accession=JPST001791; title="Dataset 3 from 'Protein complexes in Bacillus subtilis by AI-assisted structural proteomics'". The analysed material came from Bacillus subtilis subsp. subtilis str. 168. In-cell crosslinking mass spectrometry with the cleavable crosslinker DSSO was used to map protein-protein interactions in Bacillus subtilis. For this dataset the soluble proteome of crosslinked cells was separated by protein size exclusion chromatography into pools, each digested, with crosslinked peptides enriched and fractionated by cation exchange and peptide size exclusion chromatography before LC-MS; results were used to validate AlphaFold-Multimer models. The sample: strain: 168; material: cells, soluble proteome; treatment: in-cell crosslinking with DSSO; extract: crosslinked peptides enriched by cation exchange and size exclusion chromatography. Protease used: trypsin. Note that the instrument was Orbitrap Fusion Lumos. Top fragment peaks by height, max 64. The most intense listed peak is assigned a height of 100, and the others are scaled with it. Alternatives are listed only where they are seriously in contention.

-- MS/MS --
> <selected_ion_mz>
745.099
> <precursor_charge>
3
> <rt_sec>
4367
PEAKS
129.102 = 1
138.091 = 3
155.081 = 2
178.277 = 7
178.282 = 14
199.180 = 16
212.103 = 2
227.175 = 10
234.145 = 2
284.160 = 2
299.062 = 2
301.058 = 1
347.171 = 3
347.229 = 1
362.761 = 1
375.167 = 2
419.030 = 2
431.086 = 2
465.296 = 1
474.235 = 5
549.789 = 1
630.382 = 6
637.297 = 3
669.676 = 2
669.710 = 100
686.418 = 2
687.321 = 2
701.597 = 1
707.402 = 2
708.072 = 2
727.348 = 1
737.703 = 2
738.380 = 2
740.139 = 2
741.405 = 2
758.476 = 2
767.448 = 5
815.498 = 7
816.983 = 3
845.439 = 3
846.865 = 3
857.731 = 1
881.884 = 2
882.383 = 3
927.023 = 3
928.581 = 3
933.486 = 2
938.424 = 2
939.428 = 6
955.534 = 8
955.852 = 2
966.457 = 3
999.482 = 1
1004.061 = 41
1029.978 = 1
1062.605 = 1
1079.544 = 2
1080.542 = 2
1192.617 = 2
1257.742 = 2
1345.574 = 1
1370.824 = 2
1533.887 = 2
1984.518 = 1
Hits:
  ILPGGYVYLTDILGKPSVLSK 99%
Modifications: none
Bond coverage: 15 of 20
Organism: Bacillus subtilis
Measured neutral mass: 2232.275 Da
Marked peaks: [(669.710, "y19^3"), (1004.061, "y19^2"), (199.180, "a2"), (227.175, "b2"), (955.534, "y18^2"), (815.498, "y8"), (630.382, "y6"), (767.448, "y14^2"), (474.235, "internal-PGGYV"), (928.581, "y9"), (637.297, "internal-PGGYVY"), (927.023, "y17^2"), (816.983, "y15^2"), (375.167, "internal-PGGY"), (758.476, "y7"), (234.145, "y2"), (284.160, "internal-PSV"), (1533.887, "y14"), (212.103, "internal-PGG"), (707.402, "y20^3"), (1192.617, "b11"), (1257.742, "y12"), (1370.824, "y13"), (347.229, "y3"), (129.102, "y1-H2O")]